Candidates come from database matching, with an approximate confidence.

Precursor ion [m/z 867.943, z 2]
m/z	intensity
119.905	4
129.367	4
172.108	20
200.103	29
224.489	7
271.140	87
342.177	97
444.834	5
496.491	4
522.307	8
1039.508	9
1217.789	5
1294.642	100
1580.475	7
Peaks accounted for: y12 (1294.642) | b4 (342.177) | b3 (271.140) | b2 (200.103) | a2 (172.108) | y4 (522.307)
Matches:
* [+57.0215]-AAAAVPGTPTGFDLYAR [40%]
Precursor neutral mass: 1733.871 Da

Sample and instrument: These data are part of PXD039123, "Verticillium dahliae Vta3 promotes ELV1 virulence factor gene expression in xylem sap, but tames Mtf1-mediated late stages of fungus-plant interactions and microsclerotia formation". Sample organism: Verticillium dahliae JR2. The study examines how the transcription factor Vta3 of the tomato wilt fungus Verticillium dahliae controls virulence genes and the regulator Mtf1. For proteomics, GFP-Trap pull-downs from the wild type, a free-GFP strain and a Vta3-GFP strain tested whether Mtf1 co-purifies with Vta3. Recorded for this sample: strain: JR2; material: mycelium; medium: potato dextrose medium; time: 5 days growth; extract: GFP-Trap pull-down eluate. Digestion: trypsin. What were the spectra measured on? Q Exactive HF. Peaks come from MaxQuant's processed lists, in which most multiply charged fragments are given as 1+.